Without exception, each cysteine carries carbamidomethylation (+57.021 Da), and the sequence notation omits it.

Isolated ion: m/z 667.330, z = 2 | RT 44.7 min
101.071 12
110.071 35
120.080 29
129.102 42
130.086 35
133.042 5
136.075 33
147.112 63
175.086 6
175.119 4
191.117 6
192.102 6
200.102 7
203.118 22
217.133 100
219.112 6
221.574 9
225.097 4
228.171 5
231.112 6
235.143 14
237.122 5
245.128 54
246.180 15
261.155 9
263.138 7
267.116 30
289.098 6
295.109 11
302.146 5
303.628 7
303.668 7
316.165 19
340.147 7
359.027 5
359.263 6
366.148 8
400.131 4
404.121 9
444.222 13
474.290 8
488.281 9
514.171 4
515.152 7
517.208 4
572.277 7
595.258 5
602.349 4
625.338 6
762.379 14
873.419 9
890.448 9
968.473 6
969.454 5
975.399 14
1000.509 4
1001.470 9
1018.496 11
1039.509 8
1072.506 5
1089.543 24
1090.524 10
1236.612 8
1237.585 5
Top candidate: PFAQQCQDLVK
Reliability: very strong, 99%
Modifications: only the fixed ones
Intensity explained: 64%
Backbone bonds with an ion: 10 of 10
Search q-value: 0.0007
Organism: Homo sapiens
Neutral mass: 1332.645 Da
Interpreted peaks:
mz,ion
101.07,immonium Q
120.08,immonium F
129.10,y1-H2O
130.09,y1-NH3
133.04,immonium C(cam)
147.11,y1
191.12,int. FA-CO
200.10,int. AQ
217.13,a2
219.11,int. FA
228.17,y2-H2O
245.13,b2
246.18,y2
289.10,int. QC
316.17,b3
359.26,y3
404.12,int. CQD
444.22,b4
474.29,y4
517.21,int. CQDL
572.28,b5
602.35,y5
762.38,y6
873.42,y7-NH3
890.45,y7
975.40,b8
1001.47,y8-NH3
1018.50,y8
1072.51,y9-NH3
1089.54,y9
1236.61,y10

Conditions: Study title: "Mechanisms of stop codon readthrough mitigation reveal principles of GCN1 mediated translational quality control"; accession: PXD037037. Organisms in this study: Caenorhabditis elegans and Homo sapiens. Cleaved with trypsin. Setup: Q Exactive HF, HCD.